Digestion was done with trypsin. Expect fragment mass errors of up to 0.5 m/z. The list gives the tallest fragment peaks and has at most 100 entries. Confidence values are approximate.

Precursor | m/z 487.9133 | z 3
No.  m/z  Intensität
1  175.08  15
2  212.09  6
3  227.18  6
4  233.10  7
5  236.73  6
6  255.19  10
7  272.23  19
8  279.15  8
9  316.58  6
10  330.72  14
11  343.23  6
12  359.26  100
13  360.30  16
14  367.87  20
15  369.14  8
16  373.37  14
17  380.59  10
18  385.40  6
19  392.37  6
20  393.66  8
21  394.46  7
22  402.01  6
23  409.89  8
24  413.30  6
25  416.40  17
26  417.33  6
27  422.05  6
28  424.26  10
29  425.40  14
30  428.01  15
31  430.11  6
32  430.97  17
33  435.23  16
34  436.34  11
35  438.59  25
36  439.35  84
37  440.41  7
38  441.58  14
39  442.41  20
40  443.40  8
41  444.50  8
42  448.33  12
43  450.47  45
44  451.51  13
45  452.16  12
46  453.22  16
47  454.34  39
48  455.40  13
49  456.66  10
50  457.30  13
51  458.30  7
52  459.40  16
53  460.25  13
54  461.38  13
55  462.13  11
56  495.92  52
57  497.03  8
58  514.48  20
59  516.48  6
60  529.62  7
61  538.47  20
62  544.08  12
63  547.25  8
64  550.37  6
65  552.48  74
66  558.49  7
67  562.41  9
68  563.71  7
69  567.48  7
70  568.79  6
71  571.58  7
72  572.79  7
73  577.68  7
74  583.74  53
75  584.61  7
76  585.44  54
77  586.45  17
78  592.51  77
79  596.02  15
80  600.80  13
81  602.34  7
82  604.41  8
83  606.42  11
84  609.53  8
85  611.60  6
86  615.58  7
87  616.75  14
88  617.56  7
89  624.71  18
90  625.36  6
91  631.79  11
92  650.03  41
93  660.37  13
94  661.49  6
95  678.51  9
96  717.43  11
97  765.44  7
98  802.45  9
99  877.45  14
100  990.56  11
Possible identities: {"YDRPQGC(+57.02)LLSPR": "99%"}
Modified residues: carbamidomethylation on C7 | Formula: C62H100N20O19S | Calculated mass: 1460.7194 Da | Precursor error: -0.9 ppm | Matched intensity: 49% | Cleavages seen: 10 of 11 | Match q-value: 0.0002
Fragment ions:
mz,ion
175.08,y1
236.73,y4 2+
255.19,y2-NH3
272.23,y2
279.15,b2
330.72,b5 2+
359.26,y3
360.30,y3 iso1
373.37,y6 2+
435.23,b3
439.35,b7 2+
454.34,y4-H2O
455.40,y4-H2O iso1
495.92,b8 2+
514.48,y9 2+
552.48,b9 2+
567.48,y5-H2O
585.44,y5
586.45,y5 iso1
592.51,y10 2+
596.02,b10 2+
650.03,y11 2+
660.37,b5
661.49,b5 iso1
717.43,b6
802.45,y7
877.45,b7
990.56,b8